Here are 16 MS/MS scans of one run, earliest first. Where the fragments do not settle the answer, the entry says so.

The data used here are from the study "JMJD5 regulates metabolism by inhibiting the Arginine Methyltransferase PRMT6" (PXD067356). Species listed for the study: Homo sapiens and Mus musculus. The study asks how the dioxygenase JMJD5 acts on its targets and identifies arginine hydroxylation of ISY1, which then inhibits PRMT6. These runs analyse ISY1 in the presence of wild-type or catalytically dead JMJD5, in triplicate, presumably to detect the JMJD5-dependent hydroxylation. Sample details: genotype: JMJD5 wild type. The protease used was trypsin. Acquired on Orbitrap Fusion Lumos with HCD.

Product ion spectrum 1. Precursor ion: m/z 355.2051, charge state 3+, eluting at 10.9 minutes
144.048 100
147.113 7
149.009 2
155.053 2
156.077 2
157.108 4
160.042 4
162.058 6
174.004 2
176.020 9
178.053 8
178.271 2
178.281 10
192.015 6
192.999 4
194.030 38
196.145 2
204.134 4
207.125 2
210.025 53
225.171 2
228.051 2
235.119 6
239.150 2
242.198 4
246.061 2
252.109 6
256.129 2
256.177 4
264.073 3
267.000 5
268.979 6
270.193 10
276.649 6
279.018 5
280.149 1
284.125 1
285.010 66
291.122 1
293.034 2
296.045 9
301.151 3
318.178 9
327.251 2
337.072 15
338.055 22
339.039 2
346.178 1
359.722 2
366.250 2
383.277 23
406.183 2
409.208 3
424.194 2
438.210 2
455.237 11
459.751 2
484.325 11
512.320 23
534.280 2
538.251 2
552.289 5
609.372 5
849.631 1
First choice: RILEPHNGK 0.99
PTMs: none
Calculated monoisotopic mass: 1062.5934 Da
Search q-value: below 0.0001
Annotated peaks: 383.277 (b(3)) | 512.320 (b(4)) | 484.325 (a(4)) | 455.237 (y(4)) | 270.193 (b(2)) | 318.178 (y(3)) | 147.113 (y(1)) | 276.649 (y(5)++) | 609.372 (b(5)) | 552.289 (y(5)) | 204.134 (y(2)) | 242.198 (a(2)) | 301.151 (y(3)-NH3) | 438.210 (y(4)-NH3) | 366.250 (b(3)-NH3)

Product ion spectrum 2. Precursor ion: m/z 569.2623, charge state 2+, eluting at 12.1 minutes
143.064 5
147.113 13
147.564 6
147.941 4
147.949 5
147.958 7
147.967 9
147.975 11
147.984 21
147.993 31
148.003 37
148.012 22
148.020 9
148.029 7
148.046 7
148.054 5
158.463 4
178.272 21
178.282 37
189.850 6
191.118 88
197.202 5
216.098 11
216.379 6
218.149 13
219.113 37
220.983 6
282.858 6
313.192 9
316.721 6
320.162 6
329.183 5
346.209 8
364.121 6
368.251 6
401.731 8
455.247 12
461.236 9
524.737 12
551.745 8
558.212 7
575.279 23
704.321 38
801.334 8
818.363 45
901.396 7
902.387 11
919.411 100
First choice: AFTNENDQAK 0.99
PTMs: none
Calculated monoisotopic mass: 1136.5098 Da
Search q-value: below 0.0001
Annotated peaks: 919.411 (y(8)) | 191.118 (a(2)) | 818.363 (y(7)) | 704.321 (y(6)) | 219.113 (b(2)) | 575.279 (y(5)) | 147.113 (y(1)) | 218.149 (y(2)) | 524.737 (y(9)-H2O++) | 902.387 (y(8)-NH3) | 216.098 (int TN) | 461.236 (y(4)) | 346.209 (y(3)) | 801.334 (y(7)-NH3) | 901.396 (y(8)-H2O) | 320.162 (b(3)) | 329.183 (y(3)-NH3)

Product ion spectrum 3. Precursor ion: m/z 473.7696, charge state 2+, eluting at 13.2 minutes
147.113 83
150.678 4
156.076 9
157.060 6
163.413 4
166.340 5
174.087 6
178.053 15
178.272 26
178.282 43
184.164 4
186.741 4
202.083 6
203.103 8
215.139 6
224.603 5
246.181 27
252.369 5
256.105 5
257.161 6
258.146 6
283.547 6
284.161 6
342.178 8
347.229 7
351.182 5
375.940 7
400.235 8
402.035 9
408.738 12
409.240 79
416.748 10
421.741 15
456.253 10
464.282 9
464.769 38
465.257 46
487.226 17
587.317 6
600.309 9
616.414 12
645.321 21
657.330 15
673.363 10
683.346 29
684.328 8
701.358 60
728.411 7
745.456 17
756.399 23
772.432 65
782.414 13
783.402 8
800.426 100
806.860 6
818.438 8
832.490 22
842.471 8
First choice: NSERITVK 0.99
PTMs: none
Calculated monoisotopic mass: 945.5243 Da
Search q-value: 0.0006
Annotated peaks: 800.426 (b(7)) | 147.113 (y(1)) | 772.432 (a(7)) | 701.358 (b(6)) | 465.257 (prec-NH3++) | 464.769 (prec-H2O++) | 683.346 (b(6)-H2O) | 246.181 (y(2)) | 832.490 (y(7)) | 745.456 (y(6)) | 487.226 (b(4)) | 782.414 (b(7)-H2O) | 616.414 (y(5)) | 416.748 (y(7)++) | 673.363 (a(6)) | 600.309 (b(5)) | 342.178 (b(6)-H2O++) | 684.328 (b(6)-NH3) | 783.402 (b(7)-NH3) | 347.229 (y(3)) | 174.087 (a(2)) | 202.083 (b(2)) | 215.139 (int IT) | 351.182 (b(6)++)

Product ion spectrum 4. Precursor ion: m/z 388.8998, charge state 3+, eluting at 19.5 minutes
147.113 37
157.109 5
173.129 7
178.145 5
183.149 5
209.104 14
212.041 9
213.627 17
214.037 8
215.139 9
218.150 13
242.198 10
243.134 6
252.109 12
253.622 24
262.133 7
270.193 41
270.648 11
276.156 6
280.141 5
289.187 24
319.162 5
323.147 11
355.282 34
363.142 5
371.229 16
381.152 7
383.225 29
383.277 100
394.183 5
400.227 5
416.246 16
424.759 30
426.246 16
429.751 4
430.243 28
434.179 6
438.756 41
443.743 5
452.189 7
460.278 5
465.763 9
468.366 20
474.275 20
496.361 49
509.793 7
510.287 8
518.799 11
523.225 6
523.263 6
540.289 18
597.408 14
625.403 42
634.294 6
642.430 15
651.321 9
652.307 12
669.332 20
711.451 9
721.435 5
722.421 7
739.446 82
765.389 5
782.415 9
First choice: RLILENHAAK 0.99
PTMs: none
Calculated monoisotopic mass: 1163.6775 Da
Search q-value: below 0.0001
Annotated peaks: 383.277 (b(3)) | 739.446 (b(6)) | 496.361 (b(4)) | 625.403 (b(5)) | 270.193 (b(2)) | 438.756 (b(7)++) | 147.113 (y(1)) | 355.282 (a(3)) | 383.225 (prec-NH3+++) | 430.243 (b(7)-NH3++) | 289.187 (y(3)) | 669.332 (y(6)) | 474.275 (b(8)++) | 468.366 (a(4)) | 540.289 (y(5)) | 213.627 (y(4)++) | 426.246 (y(4)) | 209.104 (int HA) | 597.408 (a(5)) | 218.150 (y(2)) | 252.109 (int NH) | 652.307 (y(6)-NH3) | 323.147 (int NHA) | 270.648 (y(5)++) | 242.198 (a(2)) | 711.451 (a(6)) | 465.763 (b(8)-NH3++) | 651.321 (y(6)-H2O) | 782.415 (y(7)) | 215.139 (int LE-CO) | 452.189 (int ENHA) | 262.133 (y(5)-NH3++) | 722.421 (b(6)-NH3) | 381.152 (int ENH) | 509.793 (b(9)++) | 243.134 (int LE) | 523.263 (y(5)-NH3) | 363.142 (int ENH-H2O) | 394.183 (int NHAA) | 765.389 (y(7)-NH3) | 280.141 (int HAA) | 721.435 (b(6)-H2O) | 429.751 (b(7)-H2O++)

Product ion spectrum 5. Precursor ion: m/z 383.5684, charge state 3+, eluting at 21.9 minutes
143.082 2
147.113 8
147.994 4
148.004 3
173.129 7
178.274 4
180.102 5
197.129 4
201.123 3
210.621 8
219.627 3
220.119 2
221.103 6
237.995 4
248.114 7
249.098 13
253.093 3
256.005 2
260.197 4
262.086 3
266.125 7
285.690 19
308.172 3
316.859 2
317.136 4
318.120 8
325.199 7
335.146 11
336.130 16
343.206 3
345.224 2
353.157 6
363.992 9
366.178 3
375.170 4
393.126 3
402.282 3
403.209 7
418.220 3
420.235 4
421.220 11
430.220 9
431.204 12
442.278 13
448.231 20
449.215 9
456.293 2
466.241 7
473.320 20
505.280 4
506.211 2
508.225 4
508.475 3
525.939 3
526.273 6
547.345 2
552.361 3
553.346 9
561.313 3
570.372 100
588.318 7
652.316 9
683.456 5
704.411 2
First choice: QHSILPARVK 0.99
PTMs: none
Calculated monoisotopic mass: 1147.6826 Da
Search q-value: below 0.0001
Annotated peaks: 570.372 (y(5)) | 448.231 (b(4)-H2O) | 473.320 (y(4)) | 285.690 (y(5)++) | 336.130 (b(3)-NH3) | 249.098 (b(2)-NH3) | 335.146 (b(3)-H2O) | 553.346 (y(5)-NH3) | 449.215 (b(4)-NH3) | 147.113 (y(1)) | 248.114 (b(2)-H2O) | 325.199 (int PAR) | 173.129 (int SI-CO) | 466.241 (b(4)) | 266.125 (b(2)) | 353.157 (b(3)) | 683.456 (y(6)) | 201.123 (int SI) | 402.282 (y(3)) | 561.313 (b(5)-H2O) | 456.293 (y(4)-NH3)

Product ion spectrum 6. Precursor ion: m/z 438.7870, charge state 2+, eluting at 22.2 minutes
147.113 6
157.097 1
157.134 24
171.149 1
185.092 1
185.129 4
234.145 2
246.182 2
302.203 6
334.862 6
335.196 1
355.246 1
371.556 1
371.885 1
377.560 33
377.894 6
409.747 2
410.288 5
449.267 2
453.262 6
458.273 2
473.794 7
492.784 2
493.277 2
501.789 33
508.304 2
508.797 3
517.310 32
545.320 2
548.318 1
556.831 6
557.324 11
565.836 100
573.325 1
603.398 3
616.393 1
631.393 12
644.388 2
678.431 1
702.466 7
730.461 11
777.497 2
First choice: VVRYLVK 0.90
PTMs: none
Calculated monoisotopic mass: 875.5593 Da
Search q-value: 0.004
Annotated peaks: 631.393 (b(5)) | 730.461 (b(6)) | 702.466 (a(6)) | 147.113 (y(1)) | 603.398 (a(5)) | 246.182 (y(2)) | 777.497 (y(6)) | 678.431 (y(5)) | 355.246 (b(3)) | 171.149 (a(2))

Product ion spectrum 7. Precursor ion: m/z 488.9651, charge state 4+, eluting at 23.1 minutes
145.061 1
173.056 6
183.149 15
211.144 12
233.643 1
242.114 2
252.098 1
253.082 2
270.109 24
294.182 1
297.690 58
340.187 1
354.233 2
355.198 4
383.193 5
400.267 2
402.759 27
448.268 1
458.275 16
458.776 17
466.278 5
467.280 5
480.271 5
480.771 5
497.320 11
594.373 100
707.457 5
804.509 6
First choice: FSSVSDGFNSDSTSHHGGK 0.60
Annotated peaks: nothing assigned

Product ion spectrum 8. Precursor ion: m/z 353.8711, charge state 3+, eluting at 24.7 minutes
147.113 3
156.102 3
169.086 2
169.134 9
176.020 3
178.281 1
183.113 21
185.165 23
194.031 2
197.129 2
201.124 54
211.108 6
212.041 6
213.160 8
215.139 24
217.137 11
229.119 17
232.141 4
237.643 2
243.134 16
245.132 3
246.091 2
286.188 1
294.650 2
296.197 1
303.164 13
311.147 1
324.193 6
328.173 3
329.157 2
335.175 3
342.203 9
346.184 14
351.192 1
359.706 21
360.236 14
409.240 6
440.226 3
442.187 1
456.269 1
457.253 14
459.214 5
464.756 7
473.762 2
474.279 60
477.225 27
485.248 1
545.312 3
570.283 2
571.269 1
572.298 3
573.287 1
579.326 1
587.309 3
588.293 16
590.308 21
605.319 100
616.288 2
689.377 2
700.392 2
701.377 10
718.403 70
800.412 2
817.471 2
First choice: IEVLMNGRK 0.99
PTMs: none
Calculated monoisotopic mass: 1058.5906 Da
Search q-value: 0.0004
Annotated peaks: 605.319 (y(5)) | 718.403 (y(6)) | 474.279 (y(4)) | 201.124 (int EV-CO) | 215.139 (a(2)) | 185.165 (int VL-CO) | 359.706 (y(6)++) | 229.119 (int EV) | 243.134 (b(2)) | 588.293 (y(5)-NH3) | 457.253 (b(8)++) | 360.236 (y(3)) | 303.164 (y(5)++) | 217.137 (int LM-CO) | 701.377 (y(6)-NH3) | 342.203 (b(3)) | 213.160 (int VL) | 464.756 (y(8)-H2O++) | 211.108 (int EV-H2O) | 324.193 (b(3)-H2O) | 409.240 (y(7)++) | 459.214 (int MNGR) | 147.113 (y(1)) | 328.173 (int NGR) | 245.132 (int LM) | 817.471 (y(7)) | 237.643 (y(4)++) | 294.650 (y(5)-NH3++) | 246.091 (int MN) | 473.762 (y(8)++) | 456.269 (y(4)-H2O) | 286.188 (y(2)-NH3) | 351.192 (y(6)-NH3++)

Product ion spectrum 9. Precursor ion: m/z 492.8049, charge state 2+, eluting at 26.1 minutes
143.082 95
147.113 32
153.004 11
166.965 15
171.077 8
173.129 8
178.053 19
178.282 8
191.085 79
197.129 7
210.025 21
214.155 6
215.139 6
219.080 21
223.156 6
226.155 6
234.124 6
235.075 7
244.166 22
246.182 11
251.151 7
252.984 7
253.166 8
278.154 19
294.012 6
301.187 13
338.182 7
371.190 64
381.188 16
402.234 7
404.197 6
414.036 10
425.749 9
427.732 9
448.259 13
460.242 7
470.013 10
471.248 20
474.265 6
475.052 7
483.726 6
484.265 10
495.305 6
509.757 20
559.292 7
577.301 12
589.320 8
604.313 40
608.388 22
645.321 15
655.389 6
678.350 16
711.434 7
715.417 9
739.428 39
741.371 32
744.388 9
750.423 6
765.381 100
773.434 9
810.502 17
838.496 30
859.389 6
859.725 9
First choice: IRPQLMVK 0.90
PTMs: none
Calculated monoisotopic mass: 983.5950 Da
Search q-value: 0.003
Annotated peaks: 739.428 (b(6)) | 147.113 (y(1)) | 838.496 (b(7)) | 608.388 (b(5)) | 810.502 (a(7)) | 246.182 (y(2)) | 715.417 (y(6)) | 253.166 (b(2)-NH3) | 711.434 (a(6)) | 495.305 (b(4))

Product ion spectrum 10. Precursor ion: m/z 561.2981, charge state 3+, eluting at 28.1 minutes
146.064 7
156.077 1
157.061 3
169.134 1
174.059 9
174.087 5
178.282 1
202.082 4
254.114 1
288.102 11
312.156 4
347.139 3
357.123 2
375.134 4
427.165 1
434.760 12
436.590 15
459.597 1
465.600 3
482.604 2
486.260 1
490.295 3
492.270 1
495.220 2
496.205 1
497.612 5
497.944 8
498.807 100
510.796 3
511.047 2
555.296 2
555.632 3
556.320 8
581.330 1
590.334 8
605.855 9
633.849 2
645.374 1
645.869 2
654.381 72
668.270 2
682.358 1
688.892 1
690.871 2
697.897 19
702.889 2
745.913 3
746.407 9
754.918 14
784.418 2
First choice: (ac)-MNSPVDPGARQALRK 0.90
PTMs: acetylation on the N-terminus
Calculated monoisotopic mass: 1680.8730 Da
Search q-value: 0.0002
Annotated peaks: 498.807 (y(9)++) | 654.381 (y(12)++) | 697.897 (y(13)++) | 436.590 (y(12)+++) | 754.918 (y(14)++) | 288.102 (b(2)) | 746.407 (y(14)-NH3++) | 174.059 (b(1)) | 605.855 (y(11)++) | 556.320 (y(10)++) | 146.064 (a(1)) | 174.087 (int NS-CO) | 375.134 (b(3)) | 202.082 (int NS) | 312.156 (int PVD) | 745.913 (y(14)-H2O++) | 490.295 (y(9)-NH3++) | 347.139 (a(3)) | 555.632 (prec-H2O+++ isotope) | 465.600 (y(13)+++) | 645.869 (y(12)-NH3++) | 357.123 (b(3)-H2O) | 668.270 (b(6)-H2O) | 555.296 (prec-H2O+++) | 688.892 (y(13)-H2O++) | 645.374 (y(12)-H2O++)

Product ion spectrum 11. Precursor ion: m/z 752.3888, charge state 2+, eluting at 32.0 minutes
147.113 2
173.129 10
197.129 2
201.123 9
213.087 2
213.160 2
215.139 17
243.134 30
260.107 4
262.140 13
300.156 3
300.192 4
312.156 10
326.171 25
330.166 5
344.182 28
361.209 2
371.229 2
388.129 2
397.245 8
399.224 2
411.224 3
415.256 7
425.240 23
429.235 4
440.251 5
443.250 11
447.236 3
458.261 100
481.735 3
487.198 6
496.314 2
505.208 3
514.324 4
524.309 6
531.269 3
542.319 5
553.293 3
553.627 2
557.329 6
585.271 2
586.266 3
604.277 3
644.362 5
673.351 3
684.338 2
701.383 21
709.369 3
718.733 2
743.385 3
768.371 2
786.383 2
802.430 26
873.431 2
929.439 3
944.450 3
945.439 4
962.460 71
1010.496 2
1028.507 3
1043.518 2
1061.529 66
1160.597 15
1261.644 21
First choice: LETVVC(cam)TGSVPVDK 0.99
PTMs: carbamidomethylation on C6
Calculated monoisotopic mass: 1502.7650 Da
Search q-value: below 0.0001
Annotated peaks: 458.261 (y(4)) | 962.460 (y(9)) | 1061.529 (y(10)) | 243.134 (b(2)) | 344.182 (b(3)) | 802.430 (y(8)) | 326.171 (b(3)-H2O) | 425.240 (b(4)-H2O) | 701.383 (y(7)) | 1261.644 (y(12)) | 215.139 (a(2)) | 1160.597 (y(11)) | 262.140 (y(2)) | 443.250 (b(4)) | 173.129 (int TV-CO) | 312.156 (int PVD) | 201.123 (int TV) | 415.256 (a(4)) | 557.329 (y(5)) | 524.309 (b(5)-H2O) | 440.251 (y(4)-H2O) | 330.166 (int ETV) | 542.319 (b(5)) | 644.362 (y(6)) | 300.192 (int TVV) | 945.439 (y(9)-NH3) | 514.324 (a(5)) | 429.235 (int ETVV) | 260.107 (int VC(cam)) | 929.439 (b(9)-H2O) | 743.385 (prec-H2O++) | 531.269 (y(10)++) | 1028.507 (b(10)-H2O) | 944.450 (y(9)-H2O) | 411.224 (int VPVD) | 481.735 (y(9)++) | 147.113 (y(1)) | 361.209 (y(3)) | 1043.518 (y(10)-H2O) | 197.129 (int VP) | 684.338 (b(6)-H2O)

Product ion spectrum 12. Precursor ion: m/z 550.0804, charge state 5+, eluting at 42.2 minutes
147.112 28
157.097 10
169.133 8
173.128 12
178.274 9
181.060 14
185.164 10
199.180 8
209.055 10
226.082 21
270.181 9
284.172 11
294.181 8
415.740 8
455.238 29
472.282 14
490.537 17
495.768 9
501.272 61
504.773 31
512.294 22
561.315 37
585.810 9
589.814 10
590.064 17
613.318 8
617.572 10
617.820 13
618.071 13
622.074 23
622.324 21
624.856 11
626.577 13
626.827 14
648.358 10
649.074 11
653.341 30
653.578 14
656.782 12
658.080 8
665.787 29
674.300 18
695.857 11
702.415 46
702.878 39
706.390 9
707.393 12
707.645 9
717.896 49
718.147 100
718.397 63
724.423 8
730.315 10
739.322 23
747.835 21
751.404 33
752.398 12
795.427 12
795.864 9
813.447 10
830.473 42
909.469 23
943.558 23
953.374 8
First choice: ENEEELERHAQFLLVNFNHIHK 0.90
PTMs: none
Calculated monoisotopic mass: 2745.3623 Da
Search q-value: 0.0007
Annotated peaks: 561.315 (y(9)++) | 504.773 (y(8)++) | 455.238 (y(7)++) | 147.112 (y(1)) | 909.469 (y(7)) | 747.835 (b(12)-H2O++) | 226.082 (b(2)-H2O) | 674.300 (b(11)-H2O++) | 795.427 (y(6)) | 284.172 (y(2)) | 648.358 (y(5))

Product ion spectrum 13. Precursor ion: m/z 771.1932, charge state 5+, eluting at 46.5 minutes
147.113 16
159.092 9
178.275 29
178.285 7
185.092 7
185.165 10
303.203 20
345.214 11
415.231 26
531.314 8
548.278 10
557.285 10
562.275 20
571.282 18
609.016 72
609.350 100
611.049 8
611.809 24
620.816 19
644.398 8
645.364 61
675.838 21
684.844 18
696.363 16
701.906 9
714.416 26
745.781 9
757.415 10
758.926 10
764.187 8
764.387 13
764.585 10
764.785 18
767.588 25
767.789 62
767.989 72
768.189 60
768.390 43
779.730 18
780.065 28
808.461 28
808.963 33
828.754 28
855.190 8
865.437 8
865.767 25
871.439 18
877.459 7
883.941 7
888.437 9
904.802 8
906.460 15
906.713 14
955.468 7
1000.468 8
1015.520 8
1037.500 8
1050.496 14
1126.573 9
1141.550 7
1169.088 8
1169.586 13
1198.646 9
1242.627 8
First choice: ETGFHRGLGWVQFSSEEGLRNALQQENHIIDGVK 0.90
PTMs: none
Calculated monoisotopic mass: 3850.9139 Da
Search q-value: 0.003
Annotated peaks: 767.989 (prec-NH3^5 isotope) | 767.789 (prec-NH3^5) | 768.189 (prec-NH3^5 2nd isotope) | 768.390 (prec-NH3^5 3rd isotope) | 780.065 (y(21)+++ isotope) | 828.754 (y(22)+++) | 767.588 (prec-H2O^5) | 611.809 (b(11)-H2O++) | 675.838 (b(12)-H2O++) | 303.203 (y(3)) | 562.275 (b(10)-H2O++) | 620.816 (b(11)++) | 871.439 (y(23)+++) | 571.282 (b(10)++) | 684.844 (b(12)++) | 779.730 (y(21)+++) | 147.113 (y(1)) | 1050.496 (b(19)-H2O++) | 1169.586 (y(21)++ isotope) | 159.092 (immonium W) | 1242.627 (y(22)++) | 644.398 (y(6)) | 1169.088 (y(21)++) | 531.314 (y(5)) | 1141.550 (b(10)) | 955.468 (b(9))

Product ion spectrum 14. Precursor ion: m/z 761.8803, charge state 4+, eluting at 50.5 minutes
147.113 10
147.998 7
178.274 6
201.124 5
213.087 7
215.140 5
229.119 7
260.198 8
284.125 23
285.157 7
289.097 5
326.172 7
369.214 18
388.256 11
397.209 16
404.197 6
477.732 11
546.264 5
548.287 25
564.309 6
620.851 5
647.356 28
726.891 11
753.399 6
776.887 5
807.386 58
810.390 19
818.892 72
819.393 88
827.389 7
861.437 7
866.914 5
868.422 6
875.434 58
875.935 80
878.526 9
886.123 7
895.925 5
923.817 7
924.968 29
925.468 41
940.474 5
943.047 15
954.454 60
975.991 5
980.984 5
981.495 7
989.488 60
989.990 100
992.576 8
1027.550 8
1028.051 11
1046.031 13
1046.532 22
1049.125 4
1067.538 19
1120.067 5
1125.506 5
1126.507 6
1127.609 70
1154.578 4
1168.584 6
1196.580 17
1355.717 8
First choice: MTVNNLHPRVTEEDIVELFC(cam)VC(cam)GALK 0.90
PTMs: carbamidomethylation on C20 and carbamidomethylation on C22
Calculated monoisotopic mass: 3043.4929 Da
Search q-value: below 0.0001
Annotated peaks: 989.990 (b(17)++ isotope) | 819.393 (b(14)++ isotope) | 875.935 (b(15)++ isotope) | 818.892 (b(14)++) | 954.454 (y(8)) | 989.488 (b(17)++) | 807.386 (y(7)) | 875.434 (b(15)++) | 925.468 (b(16)++ isotope) | 924.968 (b(16)++) | 647.356 (y(6)) | 548.287 (y(5)) | 1046.532 (b(18)++ isotope) | 810.390 (b(7)) | 1067.538 (y(9)) | 1196.580 (y(10)) | 1046.031 (b(18)++) | 388.256 (y(4)) | 477.732 (y(8)++) | 147.113 (y(1)) | 260.198 (y(2)) | 229.119 (int DI) | 404.197 (y(7)++) | 546.264 (b(14)+++) | 201.124 (int TV) | 289.097 (int C(cam)GA) | 980.984 (b(17)-NH3++) | 866.914 (b(15)-NH3++)

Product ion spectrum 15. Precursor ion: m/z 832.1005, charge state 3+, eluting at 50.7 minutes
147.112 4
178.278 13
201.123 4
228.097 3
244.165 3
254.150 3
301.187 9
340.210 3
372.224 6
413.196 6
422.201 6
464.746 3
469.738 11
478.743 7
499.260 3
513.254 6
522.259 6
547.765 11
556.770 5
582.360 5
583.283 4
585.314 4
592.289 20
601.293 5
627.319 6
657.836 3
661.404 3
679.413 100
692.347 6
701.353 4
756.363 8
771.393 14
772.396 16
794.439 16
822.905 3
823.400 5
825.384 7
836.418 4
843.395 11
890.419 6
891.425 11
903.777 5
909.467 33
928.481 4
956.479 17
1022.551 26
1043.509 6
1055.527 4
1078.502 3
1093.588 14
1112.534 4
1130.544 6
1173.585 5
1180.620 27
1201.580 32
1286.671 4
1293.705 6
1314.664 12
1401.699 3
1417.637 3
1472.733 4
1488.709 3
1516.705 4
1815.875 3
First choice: NRDLQESISSAISALDDPPLAGPK 0.99
PTMs: none
Calculated monoisotopic mass: 2493.2711 Da
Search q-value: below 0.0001
Annotated peaks: 679.413 (y(7)) | 909.467 (y(9)) | 1201.580 (b(11)) | 1180.620 (y(12)) | 1022.551 (y(10)) | 592.289 (b(11)-H2O++) | 956.479 (b(8)) | 794.439 (y(8)) | 1093.588 (y(11)) | 1314.664 (b(12)) | 843.395 (b(7)) | 469.738 (b(8)-H2O++) | 301.187 (y(3)) | 756.363 (b(6)) | 478.743 (b(8)++) | 825.384 (b(7)-H2O) | 1130.544 (b(10)) | 1043.509 (b(9)) | 692.347 (b(13)-H2O++) | 522.259 (b(9)++) | 372.224 (y(4)) | 627.319 (b(5)) | 422.201 (b(7)++) | 513.254 (b(9)-H2O++) | 1293.705 (y(13)) | 413.196 (b(7)-H2O++) | 1173.585 (a(11)) | 556.770 (b(10)-H2O++) | 582.360 (y(6)) | 601.293 (b(11)++) | 1472.733 (b(14)) | 928.481 (a(8)) | 1112.534 (b(10)-H2O) | 1286.671 (a(12)) | 147.112 (y(1)) | 701.353 (b(13)++) | 201.123 (int SI) | 340.210 (y(7)++) | 1815.875 (b(17)) | 499.260 (b(4)) | 1401.699 (b(13)) | 244.165 (y(2)) | 657.836 (b(12)++)

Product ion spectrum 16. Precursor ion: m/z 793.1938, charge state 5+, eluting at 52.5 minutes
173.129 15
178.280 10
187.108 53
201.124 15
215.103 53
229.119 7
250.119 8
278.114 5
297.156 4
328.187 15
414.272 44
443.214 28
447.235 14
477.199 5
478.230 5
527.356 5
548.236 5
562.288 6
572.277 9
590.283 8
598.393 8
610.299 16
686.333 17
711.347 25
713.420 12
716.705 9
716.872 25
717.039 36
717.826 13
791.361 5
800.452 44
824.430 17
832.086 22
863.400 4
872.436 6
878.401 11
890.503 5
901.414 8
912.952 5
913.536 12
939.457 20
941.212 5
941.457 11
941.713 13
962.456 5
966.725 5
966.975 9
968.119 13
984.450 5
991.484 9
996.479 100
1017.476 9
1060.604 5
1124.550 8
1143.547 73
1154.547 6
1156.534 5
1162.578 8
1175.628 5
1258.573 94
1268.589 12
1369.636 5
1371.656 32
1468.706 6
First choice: VTNYIFDSLRGSDPSTHQRPPSEMADFLSDAIPGLK 0.90
PTMs: none
Calculated monoisotopic mass: 3960.9316 Da
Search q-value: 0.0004
Annotated peaks: 414.272 (y(4)) | 800.452 (y(8)) | 832.086 (y(23)+++) | 173.129 (a(2)) | 201.124 (b(2)) | 968.119 (b(26)+++) | 713.420 (y(7)) | 913.536 (y(9)) | 1124.550 (y(31)+++) | 598.393 (y(6)) | 1468.706 (b(13)) | 1175.628 (y(11)) | 1060.604 (y(10)) | 478.230 (b(4)) | 527.356 (y(5)) | 297.156 (b(3)-H2O)